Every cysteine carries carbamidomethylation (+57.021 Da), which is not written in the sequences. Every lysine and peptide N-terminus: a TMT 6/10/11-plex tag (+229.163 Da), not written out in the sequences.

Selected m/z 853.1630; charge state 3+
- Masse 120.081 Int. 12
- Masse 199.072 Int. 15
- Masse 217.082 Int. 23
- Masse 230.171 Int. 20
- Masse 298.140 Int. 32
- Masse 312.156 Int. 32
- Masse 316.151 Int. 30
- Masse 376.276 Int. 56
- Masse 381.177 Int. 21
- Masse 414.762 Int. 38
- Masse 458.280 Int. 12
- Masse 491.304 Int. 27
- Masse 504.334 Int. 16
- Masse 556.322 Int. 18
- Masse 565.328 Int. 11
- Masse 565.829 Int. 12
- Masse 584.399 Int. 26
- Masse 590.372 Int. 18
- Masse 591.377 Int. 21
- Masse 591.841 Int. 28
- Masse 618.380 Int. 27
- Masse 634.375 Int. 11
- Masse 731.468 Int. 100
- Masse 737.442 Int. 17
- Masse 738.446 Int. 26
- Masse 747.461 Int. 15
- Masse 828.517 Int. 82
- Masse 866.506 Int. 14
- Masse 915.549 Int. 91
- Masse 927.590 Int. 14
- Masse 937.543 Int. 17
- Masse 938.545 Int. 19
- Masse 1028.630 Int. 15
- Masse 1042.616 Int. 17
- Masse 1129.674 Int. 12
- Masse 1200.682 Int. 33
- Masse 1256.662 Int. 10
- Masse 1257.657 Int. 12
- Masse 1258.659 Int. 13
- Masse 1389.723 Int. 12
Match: IQIFPVDSAIDTISPLNQK, firm, 99%
Mods: only the fixed ones | Formula: C111[13C]8H195N25[15N]2O34 | Calculated monoisotopic mass: 2556.4569 Da | Error: +4.0 ppm | Intensity explained: 63% | Cleavages seen: 13 of 18 | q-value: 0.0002
Matched peaks:
imm. F	120.081
int DT-H2O	199.072
int DT	217.082
cleaved tag	230.171
int PVD	312.156
y1	376.276
y5++	414.762
y6++	458.280
y2	504.334
b3	584.399
y3	618.380
b4	731.468
b5	828.517
y6	915.549
b6	927.590
y7	1028.630
b7	1042.616
y8	1129.674
b9	1200.682

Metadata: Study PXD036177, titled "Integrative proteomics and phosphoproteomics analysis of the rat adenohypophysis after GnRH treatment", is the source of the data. The sample was sourced from Rattus norvegicus. Proteins were digested with trypsin. Acquisition details: instrument Q Exactive HF, fragmentation HCD.